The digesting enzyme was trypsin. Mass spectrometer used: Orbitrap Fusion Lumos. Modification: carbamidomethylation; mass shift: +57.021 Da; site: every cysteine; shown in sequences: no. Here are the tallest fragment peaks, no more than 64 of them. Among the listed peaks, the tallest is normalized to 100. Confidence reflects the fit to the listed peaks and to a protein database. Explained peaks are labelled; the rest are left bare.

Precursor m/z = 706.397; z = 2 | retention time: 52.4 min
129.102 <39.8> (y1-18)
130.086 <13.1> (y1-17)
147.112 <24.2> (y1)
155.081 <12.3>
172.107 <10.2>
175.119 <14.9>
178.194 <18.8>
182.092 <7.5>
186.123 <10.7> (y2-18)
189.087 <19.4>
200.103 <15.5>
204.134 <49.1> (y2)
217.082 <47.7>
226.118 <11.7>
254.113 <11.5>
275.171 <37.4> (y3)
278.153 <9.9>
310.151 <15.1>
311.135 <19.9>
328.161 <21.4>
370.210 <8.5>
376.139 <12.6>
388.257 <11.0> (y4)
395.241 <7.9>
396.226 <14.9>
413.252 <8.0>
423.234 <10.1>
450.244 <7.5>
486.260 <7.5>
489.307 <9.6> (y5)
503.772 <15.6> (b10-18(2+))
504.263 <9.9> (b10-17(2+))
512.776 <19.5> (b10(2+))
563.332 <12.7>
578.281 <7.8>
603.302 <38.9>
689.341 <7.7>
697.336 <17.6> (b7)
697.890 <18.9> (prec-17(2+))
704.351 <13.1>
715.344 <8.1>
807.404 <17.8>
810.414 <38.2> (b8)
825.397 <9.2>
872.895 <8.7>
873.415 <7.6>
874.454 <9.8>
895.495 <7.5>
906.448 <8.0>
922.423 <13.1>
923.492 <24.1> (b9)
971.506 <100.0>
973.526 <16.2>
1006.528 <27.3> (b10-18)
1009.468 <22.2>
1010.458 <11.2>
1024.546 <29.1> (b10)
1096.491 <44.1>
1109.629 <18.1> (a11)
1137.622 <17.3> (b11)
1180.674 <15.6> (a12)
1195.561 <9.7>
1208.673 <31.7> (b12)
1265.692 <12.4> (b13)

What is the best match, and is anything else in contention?
RPGEEGAILTLAGK (confidence 99%)
Apparently also in the isolation window: QAAGIPGITPTEEK [z=2] - 200.103 b2; 328.161 b4; 603.302 y5; 704.351 y6; 874.454 y8; 971.506 y9